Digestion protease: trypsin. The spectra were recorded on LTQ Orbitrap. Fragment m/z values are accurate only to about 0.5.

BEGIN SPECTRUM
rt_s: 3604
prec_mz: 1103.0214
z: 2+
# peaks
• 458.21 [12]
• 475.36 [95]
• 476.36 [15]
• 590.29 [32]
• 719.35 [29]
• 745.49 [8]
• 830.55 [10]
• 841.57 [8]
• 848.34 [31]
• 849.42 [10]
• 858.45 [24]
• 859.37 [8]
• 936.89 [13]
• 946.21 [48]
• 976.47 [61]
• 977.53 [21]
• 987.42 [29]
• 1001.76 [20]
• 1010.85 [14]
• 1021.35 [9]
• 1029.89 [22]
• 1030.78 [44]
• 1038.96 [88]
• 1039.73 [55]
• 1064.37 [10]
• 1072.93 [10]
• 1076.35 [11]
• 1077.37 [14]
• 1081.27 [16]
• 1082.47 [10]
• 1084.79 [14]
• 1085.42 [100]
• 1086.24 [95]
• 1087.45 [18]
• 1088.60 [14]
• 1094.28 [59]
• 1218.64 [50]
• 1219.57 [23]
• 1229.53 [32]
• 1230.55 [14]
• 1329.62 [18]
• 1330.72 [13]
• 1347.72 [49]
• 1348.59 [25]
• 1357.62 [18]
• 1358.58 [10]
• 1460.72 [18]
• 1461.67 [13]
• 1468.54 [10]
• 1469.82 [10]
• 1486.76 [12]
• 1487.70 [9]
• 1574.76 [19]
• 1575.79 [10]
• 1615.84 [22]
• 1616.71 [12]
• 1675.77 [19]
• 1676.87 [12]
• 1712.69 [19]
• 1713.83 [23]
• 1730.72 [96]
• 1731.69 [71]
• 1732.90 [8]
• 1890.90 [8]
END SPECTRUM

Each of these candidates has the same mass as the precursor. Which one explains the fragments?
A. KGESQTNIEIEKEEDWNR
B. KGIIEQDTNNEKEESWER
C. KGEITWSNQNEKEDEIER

Candidate A. Number of matched b and y ions: 22 for A, 3 for B and 7 for C.

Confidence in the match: high, 99%
Fragment annotation: 475.36 y3 | 590.29 y4 | 719.35 y5 | 848.34 y6 | 976.47 y7 | 1218.64 y9 | 1347.72 y10 | 1460.72 y11 | 1574.76 y12 | 1675.77 y13 | 1890.90 y15 | 946.21 y15^2+ | 1038.96 y17^2+ | 745.49 b7 | 858.45 b8 | 987.42 b9 | 1229.53 b11 | 1357.62 b12 | 1486.76 b13 | 1615.84 b14 | 1730.72 b15 | 458.21 y3-NH3 | 1329.62 y10-H2O | 841.57 b8-NH3 | 1469.82 b13-NH3 | 1713.83 b15-NH3 | 830.55 a8 | 1094.28 prec-H2O^2+ | 476.36 y3 iso1 | 849.42 y6 iso1 | 859.37 b8 iso1 | 977.53 y7 iso1 | 1219.57 y9 iso1 | 1230.55 b11 iso1 | 1330.72 y10-H2O iso1 | 1348.59 y10 iso1 | 1358.58 b12 iso1 | 1461.67 y11 iso1 | 1487.70 b13 iso1 | 1575.79 y12 iso1 | 1616.71 b14 iso1 | 1676.87 y13 iso1 | 1731.69 b15 iso1